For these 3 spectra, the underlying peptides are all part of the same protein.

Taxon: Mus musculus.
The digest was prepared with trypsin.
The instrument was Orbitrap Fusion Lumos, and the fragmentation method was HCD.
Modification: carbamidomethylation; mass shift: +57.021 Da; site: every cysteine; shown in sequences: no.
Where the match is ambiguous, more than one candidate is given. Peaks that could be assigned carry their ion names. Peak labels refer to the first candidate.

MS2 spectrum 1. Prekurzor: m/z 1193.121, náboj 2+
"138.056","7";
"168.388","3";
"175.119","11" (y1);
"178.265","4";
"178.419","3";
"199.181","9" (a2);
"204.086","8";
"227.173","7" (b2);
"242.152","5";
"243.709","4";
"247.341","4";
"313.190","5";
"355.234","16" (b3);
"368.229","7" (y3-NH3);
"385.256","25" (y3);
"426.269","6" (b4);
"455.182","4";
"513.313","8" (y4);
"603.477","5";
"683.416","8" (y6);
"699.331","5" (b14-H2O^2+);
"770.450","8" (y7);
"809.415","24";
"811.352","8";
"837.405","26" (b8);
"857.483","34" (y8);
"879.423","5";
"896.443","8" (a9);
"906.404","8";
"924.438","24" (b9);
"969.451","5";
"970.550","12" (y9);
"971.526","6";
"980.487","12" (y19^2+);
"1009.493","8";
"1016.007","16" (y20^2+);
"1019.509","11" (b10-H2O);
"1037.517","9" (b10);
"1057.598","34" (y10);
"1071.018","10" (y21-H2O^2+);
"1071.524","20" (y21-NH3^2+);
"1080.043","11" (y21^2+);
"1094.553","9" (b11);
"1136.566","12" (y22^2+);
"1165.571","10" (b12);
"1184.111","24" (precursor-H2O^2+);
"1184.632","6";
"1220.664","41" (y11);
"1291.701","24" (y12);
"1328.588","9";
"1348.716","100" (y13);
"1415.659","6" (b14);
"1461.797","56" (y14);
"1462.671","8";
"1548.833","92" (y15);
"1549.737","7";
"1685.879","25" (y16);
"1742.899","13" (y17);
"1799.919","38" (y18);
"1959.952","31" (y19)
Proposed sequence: ILQACGGHSLGAYSISSGIQPIR, confident

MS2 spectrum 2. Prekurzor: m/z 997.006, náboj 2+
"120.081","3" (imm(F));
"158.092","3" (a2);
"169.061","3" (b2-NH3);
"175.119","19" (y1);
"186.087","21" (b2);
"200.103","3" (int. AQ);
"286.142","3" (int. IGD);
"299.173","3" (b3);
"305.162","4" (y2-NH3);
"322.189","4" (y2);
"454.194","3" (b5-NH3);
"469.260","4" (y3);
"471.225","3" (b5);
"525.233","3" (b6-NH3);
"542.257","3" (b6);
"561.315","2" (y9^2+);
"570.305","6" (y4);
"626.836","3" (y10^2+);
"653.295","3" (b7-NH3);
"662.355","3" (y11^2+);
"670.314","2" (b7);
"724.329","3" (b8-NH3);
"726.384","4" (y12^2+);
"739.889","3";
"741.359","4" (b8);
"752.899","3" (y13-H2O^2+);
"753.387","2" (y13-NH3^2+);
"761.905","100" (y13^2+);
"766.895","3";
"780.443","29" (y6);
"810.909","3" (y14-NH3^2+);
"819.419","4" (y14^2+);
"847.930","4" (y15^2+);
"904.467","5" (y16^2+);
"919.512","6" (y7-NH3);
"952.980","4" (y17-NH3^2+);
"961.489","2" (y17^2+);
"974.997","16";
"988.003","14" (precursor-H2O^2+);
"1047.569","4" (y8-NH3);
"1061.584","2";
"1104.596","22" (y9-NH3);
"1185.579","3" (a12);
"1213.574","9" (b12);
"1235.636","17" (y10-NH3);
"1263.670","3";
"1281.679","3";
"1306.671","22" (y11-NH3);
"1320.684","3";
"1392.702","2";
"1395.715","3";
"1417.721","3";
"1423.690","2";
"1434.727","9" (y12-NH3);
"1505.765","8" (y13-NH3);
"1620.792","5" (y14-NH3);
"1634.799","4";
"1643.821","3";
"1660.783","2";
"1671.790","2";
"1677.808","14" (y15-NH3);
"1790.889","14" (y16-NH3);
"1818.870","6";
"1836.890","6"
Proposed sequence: ANIGDAQAMGQRPITFFR, confident

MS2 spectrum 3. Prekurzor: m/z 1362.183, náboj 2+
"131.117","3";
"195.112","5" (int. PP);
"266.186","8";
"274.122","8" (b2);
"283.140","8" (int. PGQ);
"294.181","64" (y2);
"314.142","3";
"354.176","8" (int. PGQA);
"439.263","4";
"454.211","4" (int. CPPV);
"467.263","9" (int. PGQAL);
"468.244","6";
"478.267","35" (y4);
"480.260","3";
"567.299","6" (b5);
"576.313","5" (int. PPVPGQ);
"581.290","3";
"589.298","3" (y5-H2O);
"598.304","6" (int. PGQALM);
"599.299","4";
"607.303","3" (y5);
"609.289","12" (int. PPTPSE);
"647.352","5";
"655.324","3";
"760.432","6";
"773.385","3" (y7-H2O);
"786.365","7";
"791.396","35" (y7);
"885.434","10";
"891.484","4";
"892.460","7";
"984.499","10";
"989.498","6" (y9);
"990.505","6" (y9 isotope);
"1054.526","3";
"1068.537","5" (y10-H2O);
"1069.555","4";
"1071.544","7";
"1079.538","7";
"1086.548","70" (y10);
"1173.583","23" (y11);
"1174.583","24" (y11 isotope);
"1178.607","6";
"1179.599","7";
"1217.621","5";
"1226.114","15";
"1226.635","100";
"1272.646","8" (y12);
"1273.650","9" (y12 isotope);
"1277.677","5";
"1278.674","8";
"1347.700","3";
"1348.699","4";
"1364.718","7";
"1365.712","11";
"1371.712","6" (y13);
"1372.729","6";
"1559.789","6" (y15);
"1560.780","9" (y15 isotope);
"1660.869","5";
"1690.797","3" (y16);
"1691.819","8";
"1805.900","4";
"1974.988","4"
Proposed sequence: LCPPVPGQALMGMVVSPPTPSEPSFK, confident

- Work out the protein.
  Alanine aminotransferase 1 (Gpt, Q8QZR5).

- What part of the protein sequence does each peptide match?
  ANIGDAQAMGQRPITFFR (66-83), ILQACGGHSLGAYSISSGIQPIR (111-133), LCPPVPGQALMGMVVSPPTPSEPSFK (348-373).

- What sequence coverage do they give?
  Coverage: 67 of 496 residues, 14%.